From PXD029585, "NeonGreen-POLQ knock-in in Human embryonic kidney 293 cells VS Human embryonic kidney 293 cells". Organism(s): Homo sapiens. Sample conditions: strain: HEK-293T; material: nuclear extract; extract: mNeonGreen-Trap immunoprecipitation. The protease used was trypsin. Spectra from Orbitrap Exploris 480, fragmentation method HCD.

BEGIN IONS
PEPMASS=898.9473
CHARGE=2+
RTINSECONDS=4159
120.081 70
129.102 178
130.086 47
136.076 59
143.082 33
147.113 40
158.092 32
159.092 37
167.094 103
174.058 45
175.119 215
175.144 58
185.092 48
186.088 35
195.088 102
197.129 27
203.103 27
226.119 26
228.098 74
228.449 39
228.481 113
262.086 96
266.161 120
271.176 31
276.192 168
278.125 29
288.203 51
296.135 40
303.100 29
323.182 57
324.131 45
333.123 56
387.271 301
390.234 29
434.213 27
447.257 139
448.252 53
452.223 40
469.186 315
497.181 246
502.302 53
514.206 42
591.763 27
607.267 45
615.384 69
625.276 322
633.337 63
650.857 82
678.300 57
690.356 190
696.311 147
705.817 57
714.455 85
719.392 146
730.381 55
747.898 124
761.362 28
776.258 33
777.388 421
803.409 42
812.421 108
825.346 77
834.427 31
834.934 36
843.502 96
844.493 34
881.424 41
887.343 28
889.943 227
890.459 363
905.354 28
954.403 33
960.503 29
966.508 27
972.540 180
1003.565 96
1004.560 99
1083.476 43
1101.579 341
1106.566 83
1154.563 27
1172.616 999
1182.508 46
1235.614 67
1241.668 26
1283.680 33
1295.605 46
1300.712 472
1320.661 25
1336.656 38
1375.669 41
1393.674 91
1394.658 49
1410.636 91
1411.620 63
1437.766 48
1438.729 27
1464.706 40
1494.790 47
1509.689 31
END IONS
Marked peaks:
175.119  y1
288.203  y2
387.271  y3
502.302  y4
615.384  y5
714.455  y6
843.502  y7
972.540  y8
1101.579  y9
1172.616  y10
1300.712  y11
650.857  y11^2
1437.766  y12
719.392  y12^2
1494.790  y13
747.898  y13^2
812.421  y14^2
174.058  b1
303.100  b2
497.181  b4
625.276  b5
696.311  b6
825.346  b7
954.403  b8
1182.508  b10
591.763  b10^2
1295.605  b11
1410.636  b12
705.817  b12^2
1509.689  b13
158.092  y1-17
271.176  y2-17
1283.680  y11-17
803.409  y14-18^2
607.267  b5-18
678.300  b6-18
469.186  b8-17^2
889.943  parent-18^2
167.094  int(GH-28)
195.088  int(GH)
266.161  int(HK)
323.182  int(GHK)
324.131  int(EGH)
452.223  int(EGHK)
Sequences that fit: {"(+42.01)-MEGHKAEEEVLDVLR": "very strong, 99%"}
Mods: acetylation on the N-terminus
Theoretical neutral mass: 1795.8774 Da
Precursor mass error: +1.4 ppm
Backbone bonds with an ion: 14 of 14
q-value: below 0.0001
Protein match: BTB/POZ domain-containing protein KCTD18 (KCTD18, Q6PI47)
Residues: 1-15
Species: Homo sapiens
Measured neutral mass: 1795.880 Da
Residues the ladder does not order: none